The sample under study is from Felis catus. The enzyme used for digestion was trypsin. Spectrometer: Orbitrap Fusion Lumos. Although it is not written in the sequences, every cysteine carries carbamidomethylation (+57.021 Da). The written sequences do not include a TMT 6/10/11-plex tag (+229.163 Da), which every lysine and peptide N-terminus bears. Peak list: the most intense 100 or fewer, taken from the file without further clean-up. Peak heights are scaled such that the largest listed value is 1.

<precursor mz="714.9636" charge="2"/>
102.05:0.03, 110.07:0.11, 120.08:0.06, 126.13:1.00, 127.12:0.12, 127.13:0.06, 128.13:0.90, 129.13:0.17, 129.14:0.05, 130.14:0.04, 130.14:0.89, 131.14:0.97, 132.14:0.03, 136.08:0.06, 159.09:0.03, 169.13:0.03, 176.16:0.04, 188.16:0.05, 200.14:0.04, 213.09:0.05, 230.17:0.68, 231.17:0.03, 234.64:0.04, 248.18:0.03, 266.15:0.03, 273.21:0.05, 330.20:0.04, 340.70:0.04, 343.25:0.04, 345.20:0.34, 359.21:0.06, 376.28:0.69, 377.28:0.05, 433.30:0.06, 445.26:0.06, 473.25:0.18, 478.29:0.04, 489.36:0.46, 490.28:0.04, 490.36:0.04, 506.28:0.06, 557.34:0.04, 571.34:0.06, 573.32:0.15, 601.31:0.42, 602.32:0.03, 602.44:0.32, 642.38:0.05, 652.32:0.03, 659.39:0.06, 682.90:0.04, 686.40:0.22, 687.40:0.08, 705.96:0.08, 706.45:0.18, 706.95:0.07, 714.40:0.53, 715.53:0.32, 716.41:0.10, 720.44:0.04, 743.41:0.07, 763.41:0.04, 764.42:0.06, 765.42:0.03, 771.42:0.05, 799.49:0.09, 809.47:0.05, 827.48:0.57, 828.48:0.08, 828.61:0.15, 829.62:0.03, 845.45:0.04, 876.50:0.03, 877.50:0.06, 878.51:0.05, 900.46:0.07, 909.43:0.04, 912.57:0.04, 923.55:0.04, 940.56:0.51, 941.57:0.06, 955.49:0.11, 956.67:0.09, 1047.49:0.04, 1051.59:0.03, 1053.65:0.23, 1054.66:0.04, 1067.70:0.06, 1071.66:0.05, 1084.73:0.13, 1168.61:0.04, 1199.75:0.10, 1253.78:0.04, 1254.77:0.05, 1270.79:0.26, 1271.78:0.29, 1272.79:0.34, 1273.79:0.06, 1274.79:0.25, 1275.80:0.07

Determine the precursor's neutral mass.
Subtract 1.00728 from the m/z and multiply the result by 2: 1427.913 Da.

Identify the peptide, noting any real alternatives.
DQQLLLLK (confident)

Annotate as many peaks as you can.
reporter ion = 126.13, reporter ion = 127.12, reporter ion = 127.13, reporter ion = 128.13, reporter ion = 129.13, reporter ion = 129.14, reporter ion = 130.14, reporter ion = 130.14, reporter ion = 131.14, reporter ion M+1 = 132.14, tag ion = 230.17, tag ion M+1 = 231.17, b1+ = 345.20, y1+ = 376.28, y1+ M+1 = 377.28, a2+ = 445.26, b2+ = 473.25, y2+ = 489.36, y2+ M+1 = 490.36, a3+ = 573.32, b3+ = 601.31, b3+ M+1 = 602.32, y3+ = 602.44, prec-H2O++ = 705.96, prec-NH3++ = 706.45, prec-NH3++ M+1 = 706.95, a5+ = 799.49, b5-H2O+ = 809.47, b5+ = 827.48, b5+ M+1 = 828.48, y5+ = 828.61, y5+ M+1 = 829.62, a6+ = 912.57, b6-NH3+ = 923.55, b6+ = 940.56, b6+ M+1 = 941.57, y6+ = 956.67, b7+ = 1053.65, b7+ M+1 = 1054.66, y7-NH3+ = 1067.70, y7+ = 1084.73